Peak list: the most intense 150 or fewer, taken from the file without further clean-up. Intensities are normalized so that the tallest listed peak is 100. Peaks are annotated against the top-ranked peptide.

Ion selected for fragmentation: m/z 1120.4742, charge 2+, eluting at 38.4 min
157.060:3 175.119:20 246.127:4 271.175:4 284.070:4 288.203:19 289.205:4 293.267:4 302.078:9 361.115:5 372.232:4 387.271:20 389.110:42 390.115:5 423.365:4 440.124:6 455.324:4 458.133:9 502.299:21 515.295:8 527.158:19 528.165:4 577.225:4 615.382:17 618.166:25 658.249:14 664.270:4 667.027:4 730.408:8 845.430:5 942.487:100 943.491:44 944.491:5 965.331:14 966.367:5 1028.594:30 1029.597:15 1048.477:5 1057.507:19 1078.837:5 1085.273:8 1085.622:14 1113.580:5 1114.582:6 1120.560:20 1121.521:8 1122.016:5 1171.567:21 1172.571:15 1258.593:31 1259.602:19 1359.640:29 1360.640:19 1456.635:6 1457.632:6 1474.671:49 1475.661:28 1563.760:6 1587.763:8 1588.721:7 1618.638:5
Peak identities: 942.487 y8, 1474.671 y13, 943.491 y8 M+1, 1258.593 y11, 1359.640 y12, 502.299 y4, 1171.567 y10, 175.119 y1, 387.271 y3, 288.203 y2, 1259.602 y11 M+1, 1057.507 y9, 1360.640 y12 M+1, 615.382 y5, 1172.571 y10 M+1, 730.408 y6, 1587.763 y14, 944.491 y8 M+2, 845.430 y7, 289.205 y2 M+1, 271.175 y2-17
Candidate peptides:
1. C[Carbamidomethyl]SASSC[Carbamidomethyl]LDTSNDPDDLDVLR | 99%
Source protein: snRNA-activating protein complex subunit 4 (SNAPC4, Q5SXM2) | Location: 1436-1455 | Taxon: Homo sapiens | Measured neutral mass: 2238.934 Da

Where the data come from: The sample under study is from Homo sapiens. Conditions of this sample: run type: fraction series; strain: Hep3B; material: cells; health: hepatocellular carcinoma; method: Q Exactive, data-dependent LC-MS/MS; fraction: fraction 20. Which fragmentation method? HCD.